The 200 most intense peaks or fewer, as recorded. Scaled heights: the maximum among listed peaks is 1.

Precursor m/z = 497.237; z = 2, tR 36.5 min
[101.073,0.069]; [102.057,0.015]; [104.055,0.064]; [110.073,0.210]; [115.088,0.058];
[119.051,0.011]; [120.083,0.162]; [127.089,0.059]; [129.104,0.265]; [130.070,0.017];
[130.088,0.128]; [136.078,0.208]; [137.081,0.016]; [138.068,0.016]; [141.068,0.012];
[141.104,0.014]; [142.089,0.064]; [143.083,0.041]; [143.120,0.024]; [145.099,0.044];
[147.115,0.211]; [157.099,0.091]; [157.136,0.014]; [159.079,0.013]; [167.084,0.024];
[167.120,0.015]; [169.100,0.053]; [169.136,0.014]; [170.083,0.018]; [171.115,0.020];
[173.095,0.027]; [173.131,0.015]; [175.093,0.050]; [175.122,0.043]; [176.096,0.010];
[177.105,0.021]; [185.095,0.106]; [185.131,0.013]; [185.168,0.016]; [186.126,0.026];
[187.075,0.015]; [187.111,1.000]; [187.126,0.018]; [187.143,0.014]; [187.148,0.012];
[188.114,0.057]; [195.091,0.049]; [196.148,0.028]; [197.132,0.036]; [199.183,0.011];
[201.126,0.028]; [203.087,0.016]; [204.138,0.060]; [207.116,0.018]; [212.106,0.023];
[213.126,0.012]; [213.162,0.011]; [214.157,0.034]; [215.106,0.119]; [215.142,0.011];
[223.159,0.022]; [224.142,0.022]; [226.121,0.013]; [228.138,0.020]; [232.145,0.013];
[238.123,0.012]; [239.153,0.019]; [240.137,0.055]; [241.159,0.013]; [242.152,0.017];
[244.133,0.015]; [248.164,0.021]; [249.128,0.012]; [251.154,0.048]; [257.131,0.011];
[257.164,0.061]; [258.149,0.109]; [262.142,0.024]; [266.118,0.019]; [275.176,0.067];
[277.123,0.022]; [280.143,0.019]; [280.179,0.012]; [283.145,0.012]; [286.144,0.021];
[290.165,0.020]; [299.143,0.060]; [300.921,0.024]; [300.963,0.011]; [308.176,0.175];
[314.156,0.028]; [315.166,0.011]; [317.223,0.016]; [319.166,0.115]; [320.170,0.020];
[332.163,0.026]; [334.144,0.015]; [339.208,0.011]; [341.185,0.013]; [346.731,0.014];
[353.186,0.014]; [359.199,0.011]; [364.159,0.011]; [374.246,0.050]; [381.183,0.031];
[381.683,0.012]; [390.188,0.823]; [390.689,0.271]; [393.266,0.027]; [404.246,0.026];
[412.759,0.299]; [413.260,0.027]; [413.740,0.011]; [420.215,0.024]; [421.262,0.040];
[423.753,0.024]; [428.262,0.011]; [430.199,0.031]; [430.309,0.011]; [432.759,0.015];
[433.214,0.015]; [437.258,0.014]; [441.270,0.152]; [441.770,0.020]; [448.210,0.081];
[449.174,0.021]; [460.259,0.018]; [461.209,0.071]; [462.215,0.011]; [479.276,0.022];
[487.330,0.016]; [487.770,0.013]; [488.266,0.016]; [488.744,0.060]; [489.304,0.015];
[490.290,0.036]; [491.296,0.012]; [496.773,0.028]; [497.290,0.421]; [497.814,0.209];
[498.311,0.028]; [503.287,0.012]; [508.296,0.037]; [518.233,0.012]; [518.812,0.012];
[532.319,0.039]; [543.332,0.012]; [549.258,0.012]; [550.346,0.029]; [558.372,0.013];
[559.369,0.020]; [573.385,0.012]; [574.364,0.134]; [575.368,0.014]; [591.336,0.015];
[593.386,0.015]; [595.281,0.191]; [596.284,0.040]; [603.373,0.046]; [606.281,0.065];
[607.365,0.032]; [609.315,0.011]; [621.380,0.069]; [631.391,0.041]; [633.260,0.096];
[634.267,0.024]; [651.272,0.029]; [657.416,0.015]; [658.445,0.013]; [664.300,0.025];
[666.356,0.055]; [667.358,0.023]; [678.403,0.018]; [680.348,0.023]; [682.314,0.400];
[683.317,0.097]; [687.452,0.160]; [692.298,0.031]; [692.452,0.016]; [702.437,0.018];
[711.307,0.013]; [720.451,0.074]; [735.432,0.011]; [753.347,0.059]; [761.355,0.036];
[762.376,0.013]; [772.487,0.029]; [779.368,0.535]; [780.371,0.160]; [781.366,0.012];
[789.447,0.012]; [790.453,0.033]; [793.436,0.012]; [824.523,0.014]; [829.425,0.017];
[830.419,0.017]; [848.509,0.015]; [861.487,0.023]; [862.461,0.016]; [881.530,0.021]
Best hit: DVPSFEGDK 0.99
Molecular formula: C43H64N10O17
Theoretical neutral mass: 992.4451 Da
Matched intensity: 49%
Bond coverage: 7 of 8
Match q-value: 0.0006
Protein: Tyrosine--tRNA ligase (tyrS, A0A1D2LXI2)
Protein positions: 341-349
Species: Brochothrix thermosphacta
Neutral mass: 992.459 Da
Order not fixed by the main ion series: D1-V2
Interpreted peaks:
147.115	y1 +K
262.142	y2 +D
319.166	y3 +G
448.210	y4 +E
595.281	y5 +F
682.314	y6 +S
779.368	y7 +P
390.188	y7++
215.106	b2 +DV
129.104	y1-H2O
130.088	y1-NH3
244.133	y2-H2O
430.199	y4-H2O
664.300	y6-H2O
761.355	y7-H2O
381.183	b4-H2O
187.111	a2
157.099	int(PS-CO)
159.079	int(EG-CO)
167.084	int(PS-H2O)
169.136	int(VP-CO)
185.095	int(PS)
187.075	int(EG)
197.132	int(VP)
249.128	int(FE-CO)
277.123	int(FE)
314.156	int(PSF-H2O)
332.163	int(PSF)
334.144	int(FEG)
449.174	int(FEGD)
461.209	int(PSFE)
518.233	int(PSFEG)
633.260	int(PSFEGD)
102.057	imm. E
120.083	imm. F
320.170	y3 isotope
390.689	y7++ isotope
462.215	int(PSFE) isotope
596.284	y5 isotope
634.267	int(PSFEGD) isotope
683.317	y6 isotope
780.371	y7 isotope
Probable second peptide in the scan: LGHLSLVQK (2+), giving b2 171.115, y2 275.176, b3 308.176, y3 374.246, b4 421.262, y4 487.330, b5 508.296, y5 574.364, b6 621.380, y6 687.452, b7 720.451, b8 848.509, y8 881.530

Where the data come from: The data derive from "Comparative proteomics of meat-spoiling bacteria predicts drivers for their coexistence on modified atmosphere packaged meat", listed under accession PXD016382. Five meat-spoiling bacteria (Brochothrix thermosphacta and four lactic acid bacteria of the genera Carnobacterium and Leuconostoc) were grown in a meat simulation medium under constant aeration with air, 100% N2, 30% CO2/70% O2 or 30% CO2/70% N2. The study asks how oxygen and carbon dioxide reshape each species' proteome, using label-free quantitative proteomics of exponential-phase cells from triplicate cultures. Sample details: material: bacterial cells; medium: meat simulation medium; time: exponential growth phase. Proteins were subjected to digestion with trypsin. MS instrument: Q Exactive HF-X | fragmentation: HCD.